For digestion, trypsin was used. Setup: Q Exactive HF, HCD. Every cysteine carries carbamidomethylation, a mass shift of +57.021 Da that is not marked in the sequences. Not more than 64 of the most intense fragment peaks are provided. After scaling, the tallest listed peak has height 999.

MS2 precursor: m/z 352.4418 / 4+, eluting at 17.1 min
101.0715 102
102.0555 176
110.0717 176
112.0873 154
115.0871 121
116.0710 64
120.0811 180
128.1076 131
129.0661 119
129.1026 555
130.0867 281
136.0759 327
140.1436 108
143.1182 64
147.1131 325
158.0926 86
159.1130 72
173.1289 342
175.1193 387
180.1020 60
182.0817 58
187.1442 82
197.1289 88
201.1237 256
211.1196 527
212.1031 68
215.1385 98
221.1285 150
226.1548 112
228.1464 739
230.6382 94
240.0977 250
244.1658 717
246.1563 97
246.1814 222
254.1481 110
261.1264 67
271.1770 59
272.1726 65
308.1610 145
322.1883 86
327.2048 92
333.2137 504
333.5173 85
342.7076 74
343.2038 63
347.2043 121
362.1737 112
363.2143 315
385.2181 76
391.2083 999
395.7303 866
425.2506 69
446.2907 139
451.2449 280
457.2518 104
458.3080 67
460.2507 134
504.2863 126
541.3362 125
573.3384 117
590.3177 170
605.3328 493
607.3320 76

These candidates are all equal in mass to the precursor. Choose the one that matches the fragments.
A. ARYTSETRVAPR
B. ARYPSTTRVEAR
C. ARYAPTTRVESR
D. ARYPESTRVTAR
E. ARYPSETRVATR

(D)

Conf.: confident
Labelled peaks: 102.0555 imm(E), 112.0873 imm(R-NH3), 136.0759 imm(Y), 158.0926 y1-NH3, 175.1193 y1, 211.1196 b2-NH3, 228.1464 b2, 246.1563 y2, 347.2043 y3, 363.2143 a3, 391.2083 b3, 395.7303 y7 2+, 451.2449 y8-H2O 2+, 460.2507 y8 2+, 590.3177 y10 2+